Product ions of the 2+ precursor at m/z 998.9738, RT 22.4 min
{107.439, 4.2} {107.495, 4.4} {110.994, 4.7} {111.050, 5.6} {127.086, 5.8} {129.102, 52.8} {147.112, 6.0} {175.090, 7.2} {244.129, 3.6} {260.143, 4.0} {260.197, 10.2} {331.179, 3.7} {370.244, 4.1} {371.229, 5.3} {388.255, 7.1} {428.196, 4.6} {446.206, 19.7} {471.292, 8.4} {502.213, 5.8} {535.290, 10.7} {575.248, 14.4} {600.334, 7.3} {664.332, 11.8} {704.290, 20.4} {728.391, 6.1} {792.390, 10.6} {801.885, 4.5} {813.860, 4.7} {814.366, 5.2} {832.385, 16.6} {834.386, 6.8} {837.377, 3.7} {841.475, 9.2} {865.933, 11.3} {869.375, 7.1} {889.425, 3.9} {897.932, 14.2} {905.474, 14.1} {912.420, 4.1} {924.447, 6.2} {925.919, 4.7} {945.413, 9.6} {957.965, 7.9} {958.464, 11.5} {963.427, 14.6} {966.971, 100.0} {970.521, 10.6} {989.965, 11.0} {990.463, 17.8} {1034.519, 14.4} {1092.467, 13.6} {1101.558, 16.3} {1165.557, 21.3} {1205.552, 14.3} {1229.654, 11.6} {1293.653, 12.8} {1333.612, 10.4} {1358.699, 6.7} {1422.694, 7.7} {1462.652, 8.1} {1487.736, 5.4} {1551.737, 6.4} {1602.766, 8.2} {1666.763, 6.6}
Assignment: AMKDEEKMELQEM(+15.99)QLK, probability 0.50; alternatively AMKDEEKMEIQEM(+15.99)QLK, probability 0.50
Measured neutral mass: 1995.933 Da
Annotation (first sequence): 147.112 = y1 +K, 260.197 = y2 +L, 388.255 = y3 +Q, 535.290 = y4 +M(+15.99), 664.332 = y5 +E, 792.390 = y6 +Q, 905.474 = y7 +L, 1034.519 = y8 +E, 1165.557 = y9 +M, 1293.653 = y10 +K, 1422.694 = y11 +E, 1551.737 = y12 +E, 1666.763 = y13 +D, 897.932 = y14(2+) +K, 331.179 = b3 +AMK, 446.206 = b4 +D, 575.248 = b5 +E, 704.290 = b6 +E, 832.385 = b7 +K, 963.427 = b8 +M, 1092.467 = b9 +E, 1205.552 = b10 +L, 1333.612 = b11 +Q, 1462.652 = b12 +E, 869.375 = b14(2+) +M(+15.99)Q, 925.919 = b15(2+) +L, 129.102 = y1-H2O, 370.244 = y3-H2O, 371.229 = y3-NH3, 471.292 = y4-CH4SO, 600.334 = y5-CH4SO, 728.391 = y6-CH4SO, 841.475 = y7-CH4SO, 970.521 = y8-CH4SO, 1101.558 = y9-CH4SO, 1229.654 = y10-CH4SO, 1358.699 = y11-CH4SO, 1487.736 = y12-CH4SO, 1602.766 = y13-CH4SO, 865.933 = y14-CH4SO(2+), 889.425 = y14-NH3(2+), 428.196 = b4-H2O, 945.413 = b8-H2O, 175.090 = a2, 966.971 = parent-CH4SO(2+), 989.965 = parent-H2O(2+), 990.463 = parent-NH3(2+), 244.129 = KD internal, 260.143 = MK internal, 502.213 = KDEE internal

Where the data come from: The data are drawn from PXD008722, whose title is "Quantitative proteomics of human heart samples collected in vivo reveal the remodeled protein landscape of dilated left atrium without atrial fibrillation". The biological source of the sample is Homo sapiens. The digesting enzyme was trypsin. Instrument used: Q Exactive. Fragmentation used: HCD.